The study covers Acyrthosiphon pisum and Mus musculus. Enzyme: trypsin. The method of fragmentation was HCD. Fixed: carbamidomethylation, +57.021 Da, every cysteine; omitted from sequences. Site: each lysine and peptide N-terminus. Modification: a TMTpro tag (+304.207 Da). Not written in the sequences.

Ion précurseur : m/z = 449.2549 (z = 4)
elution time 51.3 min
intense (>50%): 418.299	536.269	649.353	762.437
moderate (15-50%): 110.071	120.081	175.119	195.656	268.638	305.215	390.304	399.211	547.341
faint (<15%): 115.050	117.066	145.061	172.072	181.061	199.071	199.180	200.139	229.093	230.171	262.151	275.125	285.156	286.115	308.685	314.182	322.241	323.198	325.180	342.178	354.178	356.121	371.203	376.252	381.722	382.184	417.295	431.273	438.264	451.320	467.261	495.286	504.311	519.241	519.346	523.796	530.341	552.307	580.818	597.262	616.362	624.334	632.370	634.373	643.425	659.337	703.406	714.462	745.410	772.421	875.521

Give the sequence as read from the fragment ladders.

Charge 4+ and m/z 449.2549 put the neutral mass of the precursor at 1792.990 Da.

y series, read from the C-terminus, beginning at water plus a proton (19.018):
y1 175.119: +156.101 = R
y2 262.151: +87.032 = S
y3 399.211: +137.060 = H
y4 536.269: +137.058 = H
y5 649.353: +113.084 = L/I
y6 762.437: +113.084 = L/I
y7 875.521: +113.084 = L/I
From: last y ion; to: whole peptide (MH+); difference: 918.48 = an unresolved gap

Reading the b ions from the N-terminus, with a proton (1.007) as the start:
b1 418.299: +417.292 = L/I with the terminal +304.21
b2 547.341: +129.042 = E
b3 634.373: +87.032 = S

Given the precursor mass, the b ion at 634.373 and the y ion at 875.521 break bonds that are 285.11 apart: an unresolved gap

Reading, N- to C-terminus: LES<gap 285.11>LLLHHSR (unresolved stretches are given as masses). Mass does not tell L from I, so L stands for either.

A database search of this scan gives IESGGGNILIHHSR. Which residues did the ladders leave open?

- GGGN: calculated 285.107, observed 285.11
The peptide's calculated mass is 1792.987 Da.

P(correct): 0.99
Fragment assignments: {"immonium H": 110.071, "internal-GG": 115.050, "internal-SG-CO": 117.066, "internal-SG": 145.061, "internal-GN": 172.072, "y1": 175.119, "internal-GGN": 229.093, "y2": 262.151, "y4++": 268.638, "internal-HH": 275.125, "internal-GNI": 285.156, "internal-GGGN": 286.115, "intact tag": 305.215, "y5++": 325.180, "internal-GGNI": 342.178, "y6++": 381.722, "y3-NH3": 382.184, "a1": 390.304, "y3": 399.211, "b1": 418.299, "y7++": 438.264, "y8++": 495.286, "y4-NH3": 519.241, "a2": 519.346, "y9++": 523.796, "y4": 536.269, "b2": 547.341, "y10++": 552.307, "y11++": 580.818, "b3-H2O": 616.362, "y12++": 624.334, "b3": 634.373, "y5": 649.353, "y6-NH3": 745.410, "y6": 762.437, "y7": 875.521}